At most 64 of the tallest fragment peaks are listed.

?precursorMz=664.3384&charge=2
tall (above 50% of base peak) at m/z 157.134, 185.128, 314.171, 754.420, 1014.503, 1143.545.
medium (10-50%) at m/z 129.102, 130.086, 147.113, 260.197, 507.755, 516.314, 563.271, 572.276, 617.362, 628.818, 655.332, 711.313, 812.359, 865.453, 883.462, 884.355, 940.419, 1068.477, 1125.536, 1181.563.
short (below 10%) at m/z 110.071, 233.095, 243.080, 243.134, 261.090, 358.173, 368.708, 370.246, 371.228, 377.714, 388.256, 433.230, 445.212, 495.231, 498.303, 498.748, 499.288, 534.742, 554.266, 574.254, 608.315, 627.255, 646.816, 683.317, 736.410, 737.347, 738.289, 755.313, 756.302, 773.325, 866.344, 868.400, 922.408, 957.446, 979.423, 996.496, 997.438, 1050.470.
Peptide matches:
1. ALEMEHTQQLK (prob. 99%)
Modifications: none
Elemental formula: C56H94N16O19S
Theoretical neutral mass: 1326.6602 Da
Error: +1.6 ppm
Cleavages seen: 10 of 10
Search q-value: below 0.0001
Protein match: Dysbindin (Dtnbp1, Q91WZ8)
Location: 181-191
Neutral mass: 1326.662 Da
Matched peaks: 147.113 is y1, 260.197 is y2, 388.256 is y3, 516.314 is y4, 617.362 is y5, 754.420 is y6, 377.714 is y6^2, 883.462 is y7, 1014.503 is y8, 507.755 is y8^2, 1143.545 is y9, 572.276 is y9^2, 628.818 is y10^2, 185.128 is b2, 314.171 is b3, 445.212 is b4, 574.254 is b5, 711.313 is b6, 812.359 is b7, 940.419 is b8, 1068.477 is b9, 534.742 is b9^2, 1181.563 is b10, 129.102 is y1-H2O, 130.086 is y1-NH3, 370.246 is y3-H2O, 371.228 is y3-NH3, 498.303 is y4-H2O, 499.288 is y4-NH3, 736.410 is y6-H2O, 368.708 is y6-H2O^2, 865.453 is y7-H2O, 433.230 is y7-H2O^2, 996.496 is y8-H2O, 498.748 is y8-H2O^2, 1125.536 is y9-H2O, 563.271 is y9-H2O^2, 922.408 is b8-H2O, 1050.470 is b9-H2O, 157.134 is a2, 683.317 is a6, 655.332 is prec-H2O^2, 233.095 is int. EM-CO, 243.080 is int. EM-H2O, 243.134 is int. LE, 261.090 is int. EM, 358.173 is int. TQQ, 495.231 is int. HTQQ, 110.071 is immonium H

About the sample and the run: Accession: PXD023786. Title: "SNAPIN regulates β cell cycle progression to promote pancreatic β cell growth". Origin (species): Mus musculus. The sample: strain: Min6; material: pancreatic beta cell line cells; treatment: anti-Flag pull-down; extract: Flag immunoprecipitation eluate. Enzyme used for proteolysis: trypsin. Spectra were acquired by HCD fragmentation; the instrument was Orbitrap Fusion Lumos.